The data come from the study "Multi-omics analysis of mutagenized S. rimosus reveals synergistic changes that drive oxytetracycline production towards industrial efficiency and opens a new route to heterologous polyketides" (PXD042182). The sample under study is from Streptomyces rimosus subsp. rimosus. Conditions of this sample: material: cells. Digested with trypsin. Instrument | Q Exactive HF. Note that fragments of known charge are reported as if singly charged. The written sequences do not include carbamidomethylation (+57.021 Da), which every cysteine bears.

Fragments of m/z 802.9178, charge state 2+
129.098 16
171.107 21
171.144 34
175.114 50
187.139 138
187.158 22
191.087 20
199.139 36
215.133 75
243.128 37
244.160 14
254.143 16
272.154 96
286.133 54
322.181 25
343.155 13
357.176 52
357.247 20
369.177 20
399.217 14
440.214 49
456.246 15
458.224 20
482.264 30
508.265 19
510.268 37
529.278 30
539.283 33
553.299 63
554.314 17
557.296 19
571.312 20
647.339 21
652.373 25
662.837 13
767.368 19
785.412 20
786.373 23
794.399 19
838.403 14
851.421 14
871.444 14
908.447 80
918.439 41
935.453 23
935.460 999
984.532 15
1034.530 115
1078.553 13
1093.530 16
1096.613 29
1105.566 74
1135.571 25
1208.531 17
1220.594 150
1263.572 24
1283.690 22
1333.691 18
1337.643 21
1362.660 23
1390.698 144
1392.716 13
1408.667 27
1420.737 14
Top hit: TIGLDAVPAQEATYR (confident)
PTMs: none
Formula: C70H113N19O24
Calculated monoisotopic mass: 1603.8206 Da
Cleavages seen: 8 of 14
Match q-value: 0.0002
Protein's organism: Streptomyces rimosus
Measured neutral mass: 1603.821 Da
Peak annotations: 357.176 -> internal-GLDA | 482.264 -> b5-H2O | 510.268 -> y4 | 553.299 -> b6-H2O | 571.312 -> b6 | 652.373 -> b7-H2O | 767.368 -> y6 | 794.399 -> p-NH3++ | 838.403 -> y7 | 918.439 -> y8-NH3 | 935.460 -> y8 | 1034.530 -> y9 | 1078.553 -> b11-NH3 | 1105.566 -> y10 | 1220.594 -> y11 | 1390.698 -> y13